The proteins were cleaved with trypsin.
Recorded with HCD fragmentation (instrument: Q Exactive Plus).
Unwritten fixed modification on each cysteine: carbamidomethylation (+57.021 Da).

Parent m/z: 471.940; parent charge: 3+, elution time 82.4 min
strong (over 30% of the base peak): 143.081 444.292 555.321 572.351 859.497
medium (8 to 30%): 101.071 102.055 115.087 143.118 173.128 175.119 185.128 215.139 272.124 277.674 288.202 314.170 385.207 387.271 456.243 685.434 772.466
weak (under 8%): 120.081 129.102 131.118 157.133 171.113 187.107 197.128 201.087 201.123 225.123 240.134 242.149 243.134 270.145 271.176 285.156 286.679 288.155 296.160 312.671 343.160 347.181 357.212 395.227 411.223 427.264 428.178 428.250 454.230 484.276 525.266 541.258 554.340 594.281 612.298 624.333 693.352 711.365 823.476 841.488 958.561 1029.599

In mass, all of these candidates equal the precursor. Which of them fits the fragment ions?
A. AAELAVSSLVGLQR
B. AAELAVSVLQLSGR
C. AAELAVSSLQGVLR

Best fit: C
Matched b and y ions per candidate: 13 for A, 10 for B and 15 for C.

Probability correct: 0.99
Peak assignments: Imm-Q 101.07; Imm-E 102.06; a(2) 115.09; b(2) 143.08; internal AV-CO 143.12; internal LA-CO 157.13; internal AV 171.11; internal SL-CO 173.13; y(1) 175.12; internal LA 185.13; internal VS 187.11; internal AE 201.09; internal SL 201.12; internal EL-CO 215.14; internal EL-H2O 225.12; internal LQ 242.15; internal EL 243.13; internal SSL-H2O 270.15; y(2)-NH3 271.18; b(3) 272.12; internal QGV 285.16; y(5)++ 286.68; internal SSL 288.16; y(2) 288.20; internal AEL-H2O 296.16; internal AEL 314.17; a(4) 357.21; b(4) 385.21; y(3) 387.27; y(4)-NH3 427.26; a(5) 428.25; y(4) 444.29; b(5) 456.24; y(5) 572.35; b(7)-H2O 624.33; y(6) 685.43; b(8)-H2O 711.37; y(7) 772.47; y(8)-H2O 841.49; y(8) 859.50; y(9) 958.56; y(10) 1029.60